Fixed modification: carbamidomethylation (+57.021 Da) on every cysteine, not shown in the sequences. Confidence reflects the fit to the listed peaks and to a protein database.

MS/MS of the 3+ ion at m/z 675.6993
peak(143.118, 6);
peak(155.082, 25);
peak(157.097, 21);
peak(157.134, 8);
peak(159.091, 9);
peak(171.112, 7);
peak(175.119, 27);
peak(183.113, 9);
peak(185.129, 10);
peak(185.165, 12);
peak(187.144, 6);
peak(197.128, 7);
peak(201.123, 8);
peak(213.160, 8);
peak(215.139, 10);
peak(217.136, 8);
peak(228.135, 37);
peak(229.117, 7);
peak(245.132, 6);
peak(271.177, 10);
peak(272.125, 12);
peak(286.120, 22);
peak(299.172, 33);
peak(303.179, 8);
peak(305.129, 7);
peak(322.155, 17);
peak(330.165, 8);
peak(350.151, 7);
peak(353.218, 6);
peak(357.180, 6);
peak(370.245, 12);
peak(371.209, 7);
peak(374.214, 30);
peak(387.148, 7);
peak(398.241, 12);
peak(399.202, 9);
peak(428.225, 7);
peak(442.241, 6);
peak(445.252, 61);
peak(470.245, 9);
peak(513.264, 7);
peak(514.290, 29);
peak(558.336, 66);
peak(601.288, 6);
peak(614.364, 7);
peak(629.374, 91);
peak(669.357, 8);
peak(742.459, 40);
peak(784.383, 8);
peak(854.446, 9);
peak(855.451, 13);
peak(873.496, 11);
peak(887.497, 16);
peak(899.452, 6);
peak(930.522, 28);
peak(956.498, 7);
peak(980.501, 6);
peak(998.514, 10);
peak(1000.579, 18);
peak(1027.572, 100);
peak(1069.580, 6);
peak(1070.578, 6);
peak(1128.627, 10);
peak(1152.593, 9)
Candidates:
1. GVAAVDGVDLTPGMLALAAQR (99%)
PTMs: none; Elemental formula: C87H149N25O28S; Explained intensity: 81%; Stretches of unproven order: G1-V2, G7-V8
Identified fragments: 143.118: int VA-CO, 155.082: int PG, 157.097: b2, 157.134: int LA-CO, 171.112: int VA, 175.119: y1, 185.129: int LA, 187.144: int LT-CO, 197.128: int LT-H2O, 201.123: int DL-CO, 215.139: int LT, 217.136: int ML-CO, 228.135: b3, 229.117: int DL, 245.132: int ML, 271.177: a4, 272.125: int VDG, 299.172: b4, 303.179: y2, 330.165: int DLT, 357.180: int AAVD, 370.245: a5, 374.214: y3, 387.148: int DGVD, 398.241: b5, 428.225: y4-NH3, 445.252: y4, 470.245: int PGMLA, 513.264: b6, 514.290: y10^2, 558.336: y5, 629.374: y6, 669.357: b8, 742.459: y7, 784.383: b9, 855.451: y17-NH3^2, 873.496: y8, 930.522: y9, 980.501: b11-H2O, 998.514: b11, 1027.572: y10, 1128.627: y11, 1152.593: b13

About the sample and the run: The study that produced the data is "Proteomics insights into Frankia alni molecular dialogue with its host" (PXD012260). Origin (species): Frankia alni ACN14a. Recorded for this sample: strain: ACN14a. Cleaved with trypsin. MS/MS acquired on Q Exactive.